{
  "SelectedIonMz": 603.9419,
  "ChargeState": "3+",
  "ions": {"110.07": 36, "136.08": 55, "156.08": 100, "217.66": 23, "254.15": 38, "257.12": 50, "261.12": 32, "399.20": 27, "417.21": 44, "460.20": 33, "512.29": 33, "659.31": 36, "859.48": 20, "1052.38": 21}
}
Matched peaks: 110.07 = H immonium, 136.08 = Y immonium, 156.08 = y_1, 254.15 = PGV internal, 257.12 = y_2, 261.12 = b_2, 399.20 = y_4, 417.21 = b_4, 512.29 = y_5, 659.31 = y_6
Candidate: YPGVYDENNVM[+15.9949]LAATH
Confidence in the match: probable
PTMs: oxidation on M11 | Molecular formula: C79H116N20O27S | Calculated mass: 1808.8039 Da | Intensity explained: 82% | Bond coverage: 7 of 15 | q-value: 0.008 | Organism: Pseudomonas aeruginosa | Neutral mass: 1808.804 Da | Residues the ladder does not order: Y1-P2, G3-V4, Y5-V10

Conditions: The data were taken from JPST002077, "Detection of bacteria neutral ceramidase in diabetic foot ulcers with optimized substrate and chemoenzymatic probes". The sample material stems from Pseudomonas aeruginosa PAO1. Activity-based chemical probe pull-down of Pseudomonas aeruginosa PAO1 proteins, digestion, LC-MS/MS with HCD fragmentation on Q Exactive HF-X / Q Exactive (Orbitrap). Conditions of this sample: strain: PAO1. Proteolytic enzyme: trypsin.